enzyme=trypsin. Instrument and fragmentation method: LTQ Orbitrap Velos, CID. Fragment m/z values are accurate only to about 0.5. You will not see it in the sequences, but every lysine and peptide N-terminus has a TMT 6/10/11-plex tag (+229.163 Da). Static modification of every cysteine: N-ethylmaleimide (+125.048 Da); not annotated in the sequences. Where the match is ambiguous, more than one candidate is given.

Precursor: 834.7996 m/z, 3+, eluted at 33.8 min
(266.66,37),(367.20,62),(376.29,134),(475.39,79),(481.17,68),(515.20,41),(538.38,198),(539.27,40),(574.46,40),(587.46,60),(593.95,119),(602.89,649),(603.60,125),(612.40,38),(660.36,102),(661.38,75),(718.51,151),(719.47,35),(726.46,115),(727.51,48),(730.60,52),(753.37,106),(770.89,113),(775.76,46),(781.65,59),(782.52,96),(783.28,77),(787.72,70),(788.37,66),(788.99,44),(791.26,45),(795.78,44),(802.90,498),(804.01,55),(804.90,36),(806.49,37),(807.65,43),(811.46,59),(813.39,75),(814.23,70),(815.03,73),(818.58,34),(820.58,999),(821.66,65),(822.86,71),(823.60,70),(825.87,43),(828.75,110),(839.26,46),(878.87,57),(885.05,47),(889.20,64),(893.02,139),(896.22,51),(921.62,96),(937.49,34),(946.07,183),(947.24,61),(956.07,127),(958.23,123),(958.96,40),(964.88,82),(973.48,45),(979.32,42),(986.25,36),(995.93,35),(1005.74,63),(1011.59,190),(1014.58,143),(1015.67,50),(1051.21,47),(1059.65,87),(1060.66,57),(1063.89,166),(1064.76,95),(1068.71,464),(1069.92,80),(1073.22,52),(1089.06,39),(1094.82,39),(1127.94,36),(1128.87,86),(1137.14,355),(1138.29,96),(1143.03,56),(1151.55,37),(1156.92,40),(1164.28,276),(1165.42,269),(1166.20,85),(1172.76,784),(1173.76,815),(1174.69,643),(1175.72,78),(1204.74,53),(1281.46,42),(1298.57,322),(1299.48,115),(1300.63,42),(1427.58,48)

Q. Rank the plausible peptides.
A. HNMNIGTWDEKGSVVK [99%]

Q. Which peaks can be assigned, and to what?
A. y7++ (602.89) | y15++ (1068.71) | b9+ (1298.57) | y6++ (538.38) | y14++ (1011.59) | y13++ (946.07) | b15++ (1063.89) | y5+ (718.51) | b14++ (1014.58) | b11++ (893.02) | y1+ (376.29) | b13-H2O++ (956.07) | b9+ isotope (1299.48) | b4+ (726.46) | y9++ (753.37) | y8++ (660.36) | b12++ (921.62) | y15-H2O++ (1059.65) | b13++ (964.88) | y2+ (475.39) | b2+ (481.17) | y12++ (889.20) | b1+ (367.20) | y7+ (1204.74) | b10+ (1427.58) | b4+ isotope (727.51) | y3+ (574.46) | b3+ (612.40) | y5+ isotope (719.47)

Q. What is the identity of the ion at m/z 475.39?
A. Identity of m/z 475.39: y2+ - the last 2 residues (VK), charge 1+.